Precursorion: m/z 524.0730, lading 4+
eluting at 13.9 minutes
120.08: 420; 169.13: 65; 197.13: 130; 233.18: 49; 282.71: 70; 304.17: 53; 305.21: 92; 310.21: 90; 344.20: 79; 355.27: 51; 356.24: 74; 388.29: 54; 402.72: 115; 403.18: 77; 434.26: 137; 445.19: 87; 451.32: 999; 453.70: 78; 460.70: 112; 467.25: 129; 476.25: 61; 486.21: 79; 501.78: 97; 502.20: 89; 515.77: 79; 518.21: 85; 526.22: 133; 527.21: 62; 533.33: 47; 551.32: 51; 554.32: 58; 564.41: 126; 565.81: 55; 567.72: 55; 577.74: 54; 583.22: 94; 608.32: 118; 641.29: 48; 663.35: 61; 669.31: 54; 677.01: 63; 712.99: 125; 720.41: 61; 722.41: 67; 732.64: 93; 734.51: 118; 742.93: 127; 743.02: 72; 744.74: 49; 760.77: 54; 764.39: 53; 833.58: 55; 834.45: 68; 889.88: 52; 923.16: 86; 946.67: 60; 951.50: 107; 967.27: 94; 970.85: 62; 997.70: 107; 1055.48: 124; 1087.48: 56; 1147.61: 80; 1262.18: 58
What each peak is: 282.71 (y2++) | 305.21 (whole tag) | 310.21 (internal-PVI) | 434.26 (b1+) | 451.32 (y1+) | 564.41 (y2+) | 608.32 (b3+) | 734.51 (y4+) | 833.58 (y5+) | 946.67 (y6+) | 951.50 (b6+) | 1147.61 (b8+)
Peptide candidates:
1. [+304.2071]-ESSLTEPVIVGLLK[+304.2071] | firm
Modified residues: a TMTpro tag on the N-terminus and a TMTpro tag on K14
Monoisotopic mass: 2092.2641 Da
Error: -0.6 ppm
Matched intensity: 32%
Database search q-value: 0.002
Residues whose order the peaks leave open: L4-E6, P7-V8, G11-L12

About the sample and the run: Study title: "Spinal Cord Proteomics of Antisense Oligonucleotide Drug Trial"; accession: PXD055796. Sample species: Homo sapiens. The protease used was trypsin. MS2 spectra: HCD, acquired on Orbitrap Astral.